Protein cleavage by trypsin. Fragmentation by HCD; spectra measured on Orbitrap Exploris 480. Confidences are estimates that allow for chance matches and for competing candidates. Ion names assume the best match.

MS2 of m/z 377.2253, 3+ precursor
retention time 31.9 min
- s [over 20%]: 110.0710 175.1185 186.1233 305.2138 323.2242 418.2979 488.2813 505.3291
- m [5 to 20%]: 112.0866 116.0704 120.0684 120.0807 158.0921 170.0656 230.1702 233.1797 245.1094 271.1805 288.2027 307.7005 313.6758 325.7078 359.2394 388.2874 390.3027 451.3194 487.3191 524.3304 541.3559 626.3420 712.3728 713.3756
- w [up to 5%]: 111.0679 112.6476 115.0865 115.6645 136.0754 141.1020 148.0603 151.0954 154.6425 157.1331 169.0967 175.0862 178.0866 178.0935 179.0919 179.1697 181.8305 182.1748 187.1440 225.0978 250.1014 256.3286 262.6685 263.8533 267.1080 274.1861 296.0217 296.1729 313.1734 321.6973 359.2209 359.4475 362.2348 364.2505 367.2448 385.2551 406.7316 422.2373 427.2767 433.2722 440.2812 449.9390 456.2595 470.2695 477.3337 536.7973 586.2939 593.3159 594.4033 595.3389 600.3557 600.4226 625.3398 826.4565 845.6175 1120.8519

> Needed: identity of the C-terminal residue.
Arginine, symbol R.

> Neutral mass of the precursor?
1128.654 Da, calculated as (m/z − 1.00728) × 3.

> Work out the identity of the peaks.
  175.1185 y1 +R
  288.2027 y2 +L
  359.2394 y3 +A
  488.2813 y4 +E
  625.3398 y5 +H
  313.1734 y5++
  712.3728 y6 +S
  418.2979 b1 +[TMTpro]-L
  505.3291 b2 +S
  321.6973 b3++ +H
  158.0921 y1-NH3
  470.2695 y4-H2O
  487.3191 b2-H2O
  390.3027 a1
  477.3337 a2
  225.0978 int(SH)
  267.1080 int(HE)
  110.0710 imm(H)
  112.0866 imm(R-NH3)
  305.2138 cleaved tag

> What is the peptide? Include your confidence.
[TMTpro]-LSHEALR
ID confidence: 99%
Competing matches: none found

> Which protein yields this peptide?
Carnitine O-palmitoyltransferase 1, liver isoform (CPT1A, P50416), residues 23 to 29.

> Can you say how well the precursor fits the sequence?
The computed m/z is 377.2265; the error is therefore -3.1 ppm.

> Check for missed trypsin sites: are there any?
The peptide contains none.

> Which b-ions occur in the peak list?
b1, b2 and b3.